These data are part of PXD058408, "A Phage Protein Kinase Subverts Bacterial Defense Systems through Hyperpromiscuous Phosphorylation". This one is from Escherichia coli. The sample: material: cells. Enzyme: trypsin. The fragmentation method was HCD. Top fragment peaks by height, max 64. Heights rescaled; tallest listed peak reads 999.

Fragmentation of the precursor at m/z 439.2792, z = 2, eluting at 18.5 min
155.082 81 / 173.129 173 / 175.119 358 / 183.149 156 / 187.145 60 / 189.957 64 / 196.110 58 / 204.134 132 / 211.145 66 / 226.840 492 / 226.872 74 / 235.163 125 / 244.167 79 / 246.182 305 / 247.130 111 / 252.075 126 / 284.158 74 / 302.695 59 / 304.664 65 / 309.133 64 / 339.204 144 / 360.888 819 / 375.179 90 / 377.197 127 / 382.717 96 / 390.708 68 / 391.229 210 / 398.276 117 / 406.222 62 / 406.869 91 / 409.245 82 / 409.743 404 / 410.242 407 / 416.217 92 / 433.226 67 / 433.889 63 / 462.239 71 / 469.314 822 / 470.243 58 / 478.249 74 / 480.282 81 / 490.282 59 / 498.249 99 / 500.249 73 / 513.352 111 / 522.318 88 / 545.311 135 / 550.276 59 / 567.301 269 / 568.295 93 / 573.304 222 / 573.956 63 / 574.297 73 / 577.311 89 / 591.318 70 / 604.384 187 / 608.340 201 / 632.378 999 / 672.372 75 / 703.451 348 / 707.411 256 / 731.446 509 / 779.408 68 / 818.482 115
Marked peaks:
235.163,b4++
246.182,y2
398.276,b3
409.245,y3
469.314,b4
480.282,y4
591.318,y5-NH3
604.384,a5
608.340,y5
632.378,b5
703.451,a6
707.411,y6
731.446,b6
Best hit: K(+42.05)VQAYVK - 0.90
Modified residues: trimethylation on K1 | Chemical formula: C42H72N10O10 | Explained intensity: 37% | Taxon: Escherichia coli | Neutral mass: 876.544 Da | Residues whose order the peaks leave open: none